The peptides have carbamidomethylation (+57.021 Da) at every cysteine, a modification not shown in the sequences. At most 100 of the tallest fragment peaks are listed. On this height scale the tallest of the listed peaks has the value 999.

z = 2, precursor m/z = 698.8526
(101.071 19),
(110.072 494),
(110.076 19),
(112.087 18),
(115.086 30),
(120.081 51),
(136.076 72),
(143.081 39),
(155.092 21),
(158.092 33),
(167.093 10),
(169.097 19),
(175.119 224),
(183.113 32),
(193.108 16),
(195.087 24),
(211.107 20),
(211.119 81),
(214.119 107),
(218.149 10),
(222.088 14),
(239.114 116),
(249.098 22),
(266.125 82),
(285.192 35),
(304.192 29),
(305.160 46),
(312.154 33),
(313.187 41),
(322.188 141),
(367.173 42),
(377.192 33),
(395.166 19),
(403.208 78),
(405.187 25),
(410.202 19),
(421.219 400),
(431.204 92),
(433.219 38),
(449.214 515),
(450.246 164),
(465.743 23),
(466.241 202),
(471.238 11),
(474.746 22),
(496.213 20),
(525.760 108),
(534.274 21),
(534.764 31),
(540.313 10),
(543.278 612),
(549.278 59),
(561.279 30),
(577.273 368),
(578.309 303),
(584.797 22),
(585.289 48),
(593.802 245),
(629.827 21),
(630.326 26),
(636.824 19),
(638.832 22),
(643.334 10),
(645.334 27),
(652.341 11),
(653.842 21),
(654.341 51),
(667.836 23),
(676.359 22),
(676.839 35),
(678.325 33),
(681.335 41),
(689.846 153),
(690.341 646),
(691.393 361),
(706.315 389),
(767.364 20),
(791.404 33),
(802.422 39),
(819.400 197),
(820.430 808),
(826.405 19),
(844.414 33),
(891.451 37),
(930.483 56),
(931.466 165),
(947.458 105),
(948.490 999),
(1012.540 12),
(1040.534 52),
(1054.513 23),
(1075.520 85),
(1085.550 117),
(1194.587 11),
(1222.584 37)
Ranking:
1) (pyro)-QVTHQEIQQFR 99%
PTMs: cyclisation to pyroglutamate on the N-terminus
Error: +0.8 ppm
Matched intensity: 87%
Cleavages seen: 10 of 10
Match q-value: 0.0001
Neutral mass: 1395.691 Da
Fragment annotation: {"948.490": "y7", "820.430": "y6", "690.341": "p-NH3++", "543.278": "y8++", "449.214": "b4", "110.072": "imm H", "421.219": "a4", "706.315": "b6", "577.273": "b5", "691.393": "y5", "578.309": "y4", "593.802": "y9++", "175.119": "y1", "466.241": "int VTHQ", "819.400": "b7", "931.466": "y7-NH3", "450.246": "y3", "689.846": "p-H2O++", "322.188": "y2", "1085.550": "y8", "239.114": "int TH", "947.458": "b8", "431.204": "b4-H2O", "1075.520": "b9", "266.125": "int HQ", "211.119": "int TH-CO", "549.278": "a5", "930.483": "y7-H2O", "120.081": "imm F", "585.289": "y9-NH3++", "305.160": "y2-NH3", "367.173": "int THQ", "802.422": "y6-H2O", "433.219": "y3-NH3", "1222.584": "b10", "791.404": "a7", "158.092": "y1-NH3", "678.325": "a6", "312.154": "b3", "183.113": "a2", "534.764": "y8-NH3++", "561.279": "y4-NH3", "465.743": "y7-H2O++", "584.797": "y9-H2O++", "474.746": "y7++", "534.274": "y8-H2O++", "211.107": "b2", "496.213": "int THQE", "395.166": "int HQE", "410.202": "b7++", "101.071": "imm Q", "112.087": "imm R-NH3", "1194.587": "a10", "643.334": "y10++"}

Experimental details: This one is from Synechocystis sp. PCC 6803 substr. GT-I. Sample details: strain: PCC 6803 substrain GT-I; material: cells; medium: BG-11; setting: turbidostat photobioreactor, artificial day-night light regime, 7% CO2. Peptides were generated by digestion with trypsin. Fragmentation: HCD; instrument: Q Exactive HF.